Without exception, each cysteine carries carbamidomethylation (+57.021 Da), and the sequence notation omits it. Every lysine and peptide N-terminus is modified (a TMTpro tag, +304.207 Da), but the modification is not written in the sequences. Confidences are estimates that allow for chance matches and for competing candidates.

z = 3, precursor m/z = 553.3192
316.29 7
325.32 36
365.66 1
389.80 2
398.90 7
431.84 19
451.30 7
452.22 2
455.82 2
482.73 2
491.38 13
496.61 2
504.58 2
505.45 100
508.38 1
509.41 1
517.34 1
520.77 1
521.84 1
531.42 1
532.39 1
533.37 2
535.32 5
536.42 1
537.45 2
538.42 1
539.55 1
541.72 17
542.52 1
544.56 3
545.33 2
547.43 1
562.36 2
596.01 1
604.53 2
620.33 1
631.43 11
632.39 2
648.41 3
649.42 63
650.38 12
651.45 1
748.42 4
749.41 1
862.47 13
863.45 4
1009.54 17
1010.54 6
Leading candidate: DISQNFPTK
Probability: 99%
Mass error: +1.5 ppm
Intensity explained: 79%
Bond coverage: 5 of 8
Precursor neutral mass: 1656.936 Da
Residues the ladder does not order: D1-I2, S3-Q4, P7-T8
Annotated peaks:
325.32	y_3++
398.90	y_4++
431.84	b_5++
451.30	y_1+
452.22	y_1+ isotope
505.45	b_6++
533.37	b_2+
535.32	y_2-NH3+
536.42	y_2-NH3+ isotope
631.43	y_3-H2O+
649.42	y_3+
650.38	y_3+ isotope
748.42	b_4+
749.41	b_4+ isotope
862.47	b_5+
863.45	b_5+ isotope
1009.54	b_6+
1010.54	b_6+ isotope

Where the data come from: The analysed material came from Rattus norvegicus. Sample conditions: strain: Sprague Dawley; material: supraoptic nucleus (neuronal cell bodies); group: treatments mixed within TMT plex: control and 48 h water deprivation; fraction: 13. Proteins were subjected to digestion with trypsin. Peptides were fragmented with CID and the spectra were recorded on Orbitrap Fusion Lumos. Fragment tolerance: 0.5 m/z.